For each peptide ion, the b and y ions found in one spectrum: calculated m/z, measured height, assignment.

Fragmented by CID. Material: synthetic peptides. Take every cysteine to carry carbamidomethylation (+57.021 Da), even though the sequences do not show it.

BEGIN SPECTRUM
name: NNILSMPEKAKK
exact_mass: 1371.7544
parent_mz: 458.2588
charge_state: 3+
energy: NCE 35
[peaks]
229.0931, 0.140 <b2>
342.1772, 0.220 <b3>
350.7213, 0.040 <y6++>
416.2415, 0.040 <y7++>
516.2995, 1.000 <y9++>
572.8416, 0.630 <y10++>
613.8317, 0.020 <b11++>
629.8630, 0.060 <y11++>
700.4352, 0.040 <y6>
END SPECTRUM

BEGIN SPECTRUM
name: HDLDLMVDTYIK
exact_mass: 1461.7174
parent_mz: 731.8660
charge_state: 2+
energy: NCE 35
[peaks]
253.0931, 0.440 <b2>
260.1969, 0.090 <y2>
366.1772, 0.110 <b3>
412.7022, 0.050 <b7++>
423.2602, 0.080 <y3>
470.2157, 0.010 <b8++>
481.2041, 0.400 <b4>
520.7395, 0.050 <b9++>
524.3079, 0.670 <y4>
594.2882, 0.330 <b5>
602.2712, 0.040 <b10++>
639.3348, 0.270 <y5>
658.8132, 0.020 <b11++>
725.3287, 0.200 <b6>
738.4033, 0.130 <y6>
824.3971, 0.230 <b7>
869.4437, 0.460 <y7>
939.4241, 0.600 <b8>
982.5278, 0.540 <y8>
1040.4717, 0.150 <b9>
1097.5547, 0.510 <y9>
1203.5350, 0.250 <b10>
1210.6388, 1.000 <y10>
1316.6191, 0.210 <b11>
1325.6658, 0.500 <y11>
END SPECTRUM

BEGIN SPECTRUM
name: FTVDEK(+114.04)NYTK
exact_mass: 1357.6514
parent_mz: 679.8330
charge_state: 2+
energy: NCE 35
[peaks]
248.1605, 0.130 <y2>
249.1234, 0.160 <b2>
348.1918, 0.010 <b3>
411.2238, 0.140 <y3>
448.7272, 0.050 <y6++>
463.2187, 0.160 <b4>
474.7247, 0.030 <b7++>
506.2407, 0.060 <y7++>
525.2667, 0.310 <y4>
555.7749, 0.970 <y8++>
592.2613, 0.070 <b5>
606.7802, 0.270 <b9++>
767.4046, 0.420 <y5>
834.3992, 0.220 <b6>
896.4472, 0.370 <y6>
948.4421, 0.100 <b7>
1011.4742, 1.000 <y7>
1110.5426, 0.520 <y8>
1111.5055, 0.330 <b8>
1211.5902, 0.040 <y9>
1212.5531, 0.180 <b9>
END SPECTRUM

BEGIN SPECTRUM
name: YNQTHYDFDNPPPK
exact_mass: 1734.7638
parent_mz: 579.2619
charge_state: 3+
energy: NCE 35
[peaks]
219.6392, 0.040 <y4++>
244.1656, 0.040 <y2>
276.6606, 0.040 <y5++>
278.1135, 0.210 <b2>
322.6430, 0.020 <b5++>
334.1741, 0.020 <y6++>
341.2183, 0.110 <y3>
404.1747, 0.020 <b6++>
406.1721, 0.040 <b3>
407.7083, 0.080 <y7++>
438.2711, 0.440 <y4>
461.6881, 0.200 <b7++>
465.2218, 0.020 <y8++>
507.2198, 0.020 <b4>
535.2224, 0.080 <b8++>
546.7535, 0.140 <y9++>
552.3140, 0.280 <y5>
592.7358, 0.140 <b9++>
615.2829, 0.170 <y10++>
644.2787, 0.080 <b5>
649.7573, 0.160 <b10++>
665.8068, 0.490 <y11++>
667.3409, 0.270 <y6>
698.2836, 0.050 <b11++>
729.8361, 1.000 <y12++>
746.8101, 0.040 <b12++>
786.8575, 0.890 <y13++>
795.3364, 0.020 <b13++>
814.4094, 0.180 <y7>
922.3690, 0.040 <b7>
929.4363, 0.090 <y8>
1069.4374, 0.010 <b8>
1092.4996, 0.030 <y9>
1184.4644, 0.020 <b9>
1298.5072, 0.010 <b10>
END SPECTRUM

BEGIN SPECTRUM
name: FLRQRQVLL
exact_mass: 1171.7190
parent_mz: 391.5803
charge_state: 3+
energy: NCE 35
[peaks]
132.1019, 0.220 <y1>
245.1860, 0.080 <y2>
415.2432, 0.020 <b6++>
456.7905, 0.070 <y7++>
464.7774, 0.970 <b7++>
513.3326, 0.030 <y8++>
521.3195, 1.000 <b8++>
END SPECTRUM

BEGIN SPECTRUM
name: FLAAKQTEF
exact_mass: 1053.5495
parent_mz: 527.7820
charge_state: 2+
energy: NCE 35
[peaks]
166.0863, 0.150 <y1>
261.1598, 0.260 <b2>
295.1288, 0.020 <y2>
330.1974, 0.010 <b6++>
332.1969, 0.090 <b3>
362.1872, 0.010 <y6++>
380.7213, 0.030 <b7++>
396.1765, 0.050 <y3>
397.7058, 0.050 <y7++>
403.2340, 0.050 <b4>
445.2425, 0.860 <b8++>
454.2478, 0.180 <y8++>
652.3301, 0.110 <y5>
659.3875, 0.040 <b6>
723.3672, 0.150 <y6>
760.4352, 0.100 <b7>
794.4043, 1.000 <y7>
889.4778, 0.570 <b8>
907.4883, 0.030 <y8>
END SPECTRUM

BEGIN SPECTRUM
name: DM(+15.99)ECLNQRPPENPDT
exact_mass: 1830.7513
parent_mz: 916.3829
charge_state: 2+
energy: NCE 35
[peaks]
332.1452, 0.150 <y3>
392.1122, 0.020 <b3>
446.1881, 0.060 <y4>
552.1429, 0.030 <b4>
665.2269, 0.060 <b5>
672.2835, 0.030 <y6>
750.8139, 0.120 <b12++>
769.3363, 0.990 <y7>
779.2698, 0.040 <b6>
785.3517, 0.050 <y13++>
799.3403, 0.060 <b13++>
856.8538, 0.280 <b14++>
858.8694, 0.040 <y14++>
907.3284, 0.130 <b7>
925.4374, 0.160 <y8>
1053.4960, 0.050 <y9>
1063.4296, 1.000 <b8>
1160.4823, 0.020 <b9>
1167.5389, 0.110 <y10>
1280.6229, 0.030 <y11>
1386.5776, 0.120 <b11>
1440.6536, 0.020 <y12>
1500.6206, 0.350 <b12>
END SPECTRUM

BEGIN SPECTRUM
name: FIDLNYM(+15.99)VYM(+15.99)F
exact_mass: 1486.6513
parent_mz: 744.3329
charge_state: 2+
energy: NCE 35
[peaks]
261.1598, 0.031 <b2>
313.1216, 0.516 <y2>
376.1867, 0.172 <b3>
476.1850, 0.453 <y3>
489.2708, 0.094 <b4>
575.2534, 0.328 <y4>
603.3137, 0.297 <b5>
722.2888, 1.000 <y5>
766.3770, 0.359 <b6>
885.3521, 0.344 <y6>
913.4124, 0.250 <b7>
999.3951, 0.187 <y7>
1012.4808, 0.422 <b8>
1112.4791, 0.062 <y8>
1175.5442, 0.593 <b9>
1227.5061, 0.062 <y9>
1322.5796, 0.156 <b10>
END SPECTRUM

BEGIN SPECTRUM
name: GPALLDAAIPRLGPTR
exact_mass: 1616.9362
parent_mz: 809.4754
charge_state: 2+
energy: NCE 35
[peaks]
339.2027, 0.030 <b4>
373.2194, 0.020 <y3>
430.2408, 0.060 <y4>
452.2867, 0.040 <b5>
455.2851, 0.030 <y8++>
490.8036, 0.030 <y9++>
526.3222, 1.000 <y10++>
538.3166, 0.030 <b11++>
543.3250, 0.100 <y5>
567.3137, 0.090 <b6>
583.8356, 0.060 <y11++>
594.8586, 0.040 <b12++>
623.3693, 0.040 <b13++>
638.3508, 0.040 <b7>
640.3777, 0.100 <y12++>
671.8957, 0.050 <b14++>
696.9197, 0.160 <y13++>
699.4260, 0.040 <y6>
709.3879, 0.100 <b8>
722.4196, 0.040 <b15++>
732.4383, 0.090 <y14++>
780.9647, 0.390 <y15++>
796.4788, 0.330 <y7>
822.4720, 0.080 <b9>
909.5629, 0.050 <y8>
980.6000, 0.050 <y9>
1051.6371, 0.140 <y10>
1075.6259, 0.090 <b11>
1166.6641, 0.060 <y11>
1188.7100, 0.060 <b12>
1245.7313, 0.020 <b13>
1279.7480, 0.040 <y12>
1342.7842, 0.030 <b14>
1443.8318, 0.080 <b15>
END SPECTRUM

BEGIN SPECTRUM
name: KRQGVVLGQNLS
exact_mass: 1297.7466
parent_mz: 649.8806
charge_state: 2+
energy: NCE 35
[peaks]
219.1339, 0.010 <y2>
285.2033, 0.030 <b2>
413.2619, 0.070 <b3>
461.2354, 0.010 <y4>
470.2834, 0.010 <b4>
483.7958, 0.030 <b9++>
518.2569, 0.030 <y5>
540.8173, 0.230 <b10++>
569.3518, 0.110 <b5>
585.8331, 0.020 <y11++>
597.3593, 1.000 <b11++>
631.3409, 0.130 <y6>
668.4202, 0.130 <b6>
730.4094, 0.030 <y7>
781.5043, 0.200 <b7>
838.5258, 0.040 <b8>
966.5844, 0.080 <b9>
1014.5579, 0.020 <y10>
1080.6272, 0.050 <b10>
1170.6589, 0.050 <y11>
END SPECTRUM

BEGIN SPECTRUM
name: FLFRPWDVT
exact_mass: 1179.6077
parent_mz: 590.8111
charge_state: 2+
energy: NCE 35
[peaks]
219.1339, 0.020 <y2>
261.1598, 0.040 <b2>
481.7478, 0.030 <b7++>
517.2769, 0.090 <y8++>
531.2820, 1.000 <b8++>
564.3293, 0.070 <b4>
617.2930, 0.040 <y5>
773.3940, 0.020 <y6>
847.4614, 0.020 <b6>
920.4625, 0.120 <y7>
962.4883, 0.070 <b7>
1061.5568, 0.080 <b8>
END SPECTRUM

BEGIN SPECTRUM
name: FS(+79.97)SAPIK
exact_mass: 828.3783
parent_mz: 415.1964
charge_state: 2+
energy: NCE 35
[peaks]
147.1128, 0.160 <y1>
258.1630, 0.020 <y5++>
260.1969, 0.070 <y2>
315.0740, 0.340 <b2>
357.2496, 1.000 <y3>
402.1061, 0.030 <b3>
428.2867, 0.120 <y4>
473.1432, 0.220 <b4>
515.3188, 0.600 <y5>
570.1960, 0.030 <b5>
682.3171, 0.270 <y6>
683.2800, 0.190 <b6>
END SPECTRUM